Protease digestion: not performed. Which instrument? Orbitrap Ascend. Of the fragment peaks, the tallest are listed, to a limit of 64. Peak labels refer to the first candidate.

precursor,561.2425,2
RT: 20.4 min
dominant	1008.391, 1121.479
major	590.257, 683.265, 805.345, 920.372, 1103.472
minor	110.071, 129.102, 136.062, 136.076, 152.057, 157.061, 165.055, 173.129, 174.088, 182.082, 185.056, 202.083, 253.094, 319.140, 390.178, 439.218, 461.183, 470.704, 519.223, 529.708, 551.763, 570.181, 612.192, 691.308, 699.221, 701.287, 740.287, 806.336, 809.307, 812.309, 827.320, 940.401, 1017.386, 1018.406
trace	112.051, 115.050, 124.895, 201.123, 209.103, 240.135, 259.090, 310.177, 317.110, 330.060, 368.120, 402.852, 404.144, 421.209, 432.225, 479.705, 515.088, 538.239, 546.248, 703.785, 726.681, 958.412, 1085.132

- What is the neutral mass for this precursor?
  With 1.00728 as the proton mass, (m/z − 1.00728) × 2 = 1120.470 Da.

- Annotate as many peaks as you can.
  182.082 y1 +Y, 310.177 y2 +K, 439.218 y3 +E, 691.308 y5 +HD, 806.336 y6 +D, 461.183 y7 2+ +D, 1008.391 y8 +S, 201.123 b2 +LS, 683.265 b6, 812.309 b7 +E, 940.401 b8 +K, 470.704 b8 2+, 421.209 y3-H2O, 173.129 a2, 1121.479 precursor, 368.120 internal-DDH, 110.071 immonium H, 136.076 immonium Y

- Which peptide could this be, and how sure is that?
  1. LSDDHDEKY | 99%
Looks chimeric with: NSDSQAEAHY [z=2] - 202.083 b2, 317.110 b3, 319.140 y2, 390.178 y3, 404.144 b4, 519.223 y4, 590.257 y5, 805.345 y7, 920.372 y8